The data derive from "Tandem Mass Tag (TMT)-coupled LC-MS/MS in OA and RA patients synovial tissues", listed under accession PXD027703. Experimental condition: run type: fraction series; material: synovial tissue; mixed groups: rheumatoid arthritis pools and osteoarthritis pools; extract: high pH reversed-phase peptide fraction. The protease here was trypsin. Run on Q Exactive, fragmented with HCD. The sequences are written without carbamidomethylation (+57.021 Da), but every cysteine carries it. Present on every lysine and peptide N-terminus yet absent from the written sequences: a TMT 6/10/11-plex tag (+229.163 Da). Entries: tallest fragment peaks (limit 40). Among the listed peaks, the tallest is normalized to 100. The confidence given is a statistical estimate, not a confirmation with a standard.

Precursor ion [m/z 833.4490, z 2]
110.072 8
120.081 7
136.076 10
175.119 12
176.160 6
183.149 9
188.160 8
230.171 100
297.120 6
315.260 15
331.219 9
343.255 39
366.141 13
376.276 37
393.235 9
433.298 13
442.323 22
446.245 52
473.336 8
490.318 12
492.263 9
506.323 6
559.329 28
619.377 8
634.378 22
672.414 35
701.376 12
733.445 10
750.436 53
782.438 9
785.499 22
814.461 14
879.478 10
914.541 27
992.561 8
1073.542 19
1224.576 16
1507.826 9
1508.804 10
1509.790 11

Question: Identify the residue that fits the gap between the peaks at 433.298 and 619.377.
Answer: Subtraction gives 186.079, which matches the residue mass of tryptophan (W) (186.079).

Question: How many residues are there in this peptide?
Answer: 10 residues.

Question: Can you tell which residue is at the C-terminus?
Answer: K, that is, lysine.

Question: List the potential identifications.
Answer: {"LVPDDDYWGK": "99%"}

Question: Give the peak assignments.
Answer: 376.276 [y1], 433.298 [y2], 619.377 [y3], 782.438 [y4], 1224.576 [y8], 343.255 [b1], 442.323 [b2], 315.260 [a1], 136.076 [Y immonium], 230.171 [intact tag]